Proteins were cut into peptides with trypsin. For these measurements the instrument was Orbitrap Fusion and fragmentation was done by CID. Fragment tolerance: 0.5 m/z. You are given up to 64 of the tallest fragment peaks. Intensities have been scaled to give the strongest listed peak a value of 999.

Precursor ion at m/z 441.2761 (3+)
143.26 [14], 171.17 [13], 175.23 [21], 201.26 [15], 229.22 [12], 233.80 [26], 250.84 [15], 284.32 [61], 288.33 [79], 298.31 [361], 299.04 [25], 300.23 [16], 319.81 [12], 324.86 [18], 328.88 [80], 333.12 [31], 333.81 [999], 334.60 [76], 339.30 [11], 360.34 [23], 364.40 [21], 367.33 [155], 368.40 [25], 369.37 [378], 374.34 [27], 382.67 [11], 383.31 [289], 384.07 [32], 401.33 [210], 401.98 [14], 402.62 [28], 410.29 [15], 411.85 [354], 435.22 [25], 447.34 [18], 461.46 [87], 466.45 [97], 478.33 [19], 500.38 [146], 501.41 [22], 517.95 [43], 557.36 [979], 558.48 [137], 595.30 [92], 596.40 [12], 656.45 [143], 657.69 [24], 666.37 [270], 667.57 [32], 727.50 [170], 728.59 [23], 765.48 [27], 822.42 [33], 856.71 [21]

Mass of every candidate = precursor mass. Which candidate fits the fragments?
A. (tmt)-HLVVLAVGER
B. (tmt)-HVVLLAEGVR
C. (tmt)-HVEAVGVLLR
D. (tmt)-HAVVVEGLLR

(C)

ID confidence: almost certain
Peaks accounted for: b(4) 2+ at 333.81, y(5) at 557.36, b(3) 2+ at 298.31, b(6) 2+ at 411.85, b(5) 2+ or y(3)-H2O at 383.31, b(4) at 666.37, y(3) at 401.33, y(7) at 727.50, b(1) at 367.33, y(4) at 500.38, y(6) at 656.45, y(5) 13C at 558.48, b(2) at 466.45, b(3) at 595.30, b(7) 2+ at 461.46, y(6) 2+ at 328.88, y(2) at 288.33, b(8) 2+ at 517.95, b(6) at 822.42, b(5) at 765.48, b(5)-H2O 2+ at 374.34, b(2) 2+ at 233.80, b(1) 13C at 368.40, y(7) 13C at 728.59, y(4) 13C at 501.41, y(7) 2+ at 364.40, y(1) at 175.23, b(3) 13C at 596.40